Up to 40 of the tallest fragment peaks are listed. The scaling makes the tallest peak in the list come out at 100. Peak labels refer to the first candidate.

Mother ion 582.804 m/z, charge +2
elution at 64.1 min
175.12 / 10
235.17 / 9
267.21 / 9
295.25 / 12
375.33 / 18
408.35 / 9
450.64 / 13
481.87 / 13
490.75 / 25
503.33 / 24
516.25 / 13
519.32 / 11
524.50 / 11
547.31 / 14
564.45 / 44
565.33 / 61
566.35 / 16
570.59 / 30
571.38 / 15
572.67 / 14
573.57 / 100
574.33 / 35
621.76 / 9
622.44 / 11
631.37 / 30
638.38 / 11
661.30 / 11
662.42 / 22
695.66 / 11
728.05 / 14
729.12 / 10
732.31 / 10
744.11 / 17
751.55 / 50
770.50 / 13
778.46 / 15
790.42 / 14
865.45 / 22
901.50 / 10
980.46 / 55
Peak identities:
* 175.12 = y1
* 375.33 = y3
* 490.75 = y8++
* 503.33 = y4
* 516.25 = b5-H2O
* 547.31 = y9++
* 573.57 = p-H2O++
* 631.37 = y5
* 662.42 = b6
* 778.46 = y6
* 790.42 = b7
* 865.45 = y7
* 980.46 = y8
Best candidate: AIN[Deamidated]SFQQSLR
Estimated confidence: very high
Modified residues: deamidation on N3
Bonds covered: 8 of 9
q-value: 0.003
Precursor neutral mass: 1163.593 Da

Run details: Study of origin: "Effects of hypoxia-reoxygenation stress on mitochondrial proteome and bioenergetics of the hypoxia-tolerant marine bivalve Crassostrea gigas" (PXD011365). The sample under study is from Magallana gigas. Experimental condition: material: gill mitochondria; extract: phosphoprotein-enriched mitochondrial proteins. Enzyme: trypsin. Fragmented using CID. Fragments were measured at unit resolution, so match them within 0.5 m/z.